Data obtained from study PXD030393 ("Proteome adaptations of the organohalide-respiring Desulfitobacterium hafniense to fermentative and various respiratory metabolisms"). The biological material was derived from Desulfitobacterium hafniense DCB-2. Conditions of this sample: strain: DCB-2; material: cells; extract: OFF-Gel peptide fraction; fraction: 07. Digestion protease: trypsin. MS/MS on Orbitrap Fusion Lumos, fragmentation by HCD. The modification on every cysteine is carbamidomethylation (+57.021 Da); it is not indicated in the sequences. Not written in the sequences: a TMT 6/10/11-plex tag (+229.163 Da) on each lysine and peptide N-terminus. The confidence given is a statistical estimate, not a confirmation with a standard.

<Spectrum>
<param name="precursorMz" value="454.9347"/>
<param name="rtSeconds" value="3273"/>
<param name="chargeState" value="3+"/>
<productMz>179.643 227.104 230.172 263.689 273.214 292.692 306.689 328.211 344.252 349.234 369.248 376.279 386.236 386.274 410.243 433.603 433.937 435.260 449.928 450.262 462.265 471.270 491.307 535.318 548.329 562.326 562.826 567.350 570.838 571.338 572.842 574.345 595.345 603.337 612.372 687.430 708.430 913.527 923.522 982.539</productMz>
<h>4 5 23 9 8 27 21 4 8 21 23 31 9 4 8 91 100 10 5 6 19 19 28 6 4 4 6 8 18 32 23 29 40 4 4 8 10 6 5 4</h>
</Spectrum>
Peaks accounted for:
376.279,y1
491.307,y2
386.274,b1
612.372,b3
306.689,b3++
574.345,y3-CH4SO
687.430,y4-CH4SO
913.527,y6-CH4SO
595.345,b3-NH3
708.430,b4-NH3
923.522,b6-CH4SO
433.603,prec-CH4SO+++
230.172,whole tag
433.937,prec-CH4SO+++ iso1
Putative IDs: {"RPELM[Oxidation]DK": 0.99}
Elemental formula: C53[13C]8H105N13[15N]2O17S | Mass error: +5.9 ppm | Cleavages seen: 4 of 6 | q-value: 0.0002 | Species: Desulfitobacterium hafniense | Observed mass: 1361.782 Da